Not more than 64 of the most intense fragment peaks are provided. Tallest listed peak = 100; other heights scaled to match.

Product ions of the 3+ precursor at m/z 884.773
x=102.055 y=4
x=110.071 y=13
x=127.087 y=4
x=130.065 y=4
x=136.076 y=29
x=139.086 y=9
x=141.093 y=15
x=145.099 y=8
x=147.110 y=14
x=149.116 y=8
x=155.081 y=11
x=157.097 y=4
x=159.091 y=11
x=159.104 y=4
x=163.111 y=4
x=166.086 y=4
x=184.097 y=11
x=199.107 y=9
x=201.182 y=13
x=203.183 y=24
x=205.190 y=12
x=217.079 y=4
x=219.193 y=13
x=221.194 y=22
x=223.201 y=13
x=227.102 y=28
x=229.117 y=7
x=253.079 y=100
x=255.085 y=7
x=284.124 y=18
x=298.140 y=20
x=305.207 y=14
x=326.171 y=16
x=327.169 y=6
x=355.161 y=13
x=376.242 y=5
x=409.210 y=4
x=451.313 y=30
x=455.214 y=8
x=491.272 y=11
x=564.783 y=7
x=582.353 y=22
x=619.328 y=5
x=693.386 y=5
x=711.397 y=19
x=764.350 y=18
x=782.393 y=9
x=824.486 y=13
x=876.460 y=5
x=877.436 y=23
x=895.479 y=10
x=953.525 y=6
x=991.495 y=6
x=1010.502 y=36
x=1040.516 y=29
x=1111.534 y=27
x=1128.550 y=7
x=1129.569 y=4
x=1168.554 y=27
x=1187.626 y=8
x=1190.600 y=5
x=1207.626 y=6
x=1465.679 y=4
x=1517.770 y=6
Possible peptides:
1) [+304.2054]-PC[+57.0215]SDIYAGPEAFSEIEMK[+304.2054]	0.99
Modified residues: an iTRAQ 8-plex tag on the N-terminus, carbamidomethylation on C2 and an iTRAQ 8-plex tag on K18; Chemical formula: C103[13C]14H182N26[15N]2O37S2; Share of listed intensity explained: 33%; Bond coverage: 10 of 17; Peptide ends: one end was not made by the enzyme; Order not shown by the fragments: P1-D4, Y6-A7, P9-A11, F12-S13
Peak identities:
mz,ion
451.313,y1 +K[+304.2054]
582.353,y2 +M
711.397,y3 +E
824.486,y4 +I
953.525,y5 +E
1187.626,y7 +FS
764.350,b4
877.436,b5 +I
1111.534,b7 +YA
1168.554,b8 +G
1465.679,b11 +PEA
693.386,y3-H2O
284.124,GPE internal
298.140,PEA internal
355.161,AGPE internal
102.055,E immonium
136.076,Y immonium

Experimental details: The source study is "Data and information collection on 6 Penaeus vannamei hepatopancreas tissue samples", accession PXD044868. Species sampled: Penaeus vannamei. Sample details: material: hepatopancreas; treatment: white spot syndrome virus infection; time: 12 h post infection. Proteins were cut into peptides with trypsin. Source instrument: Q Exactive HF.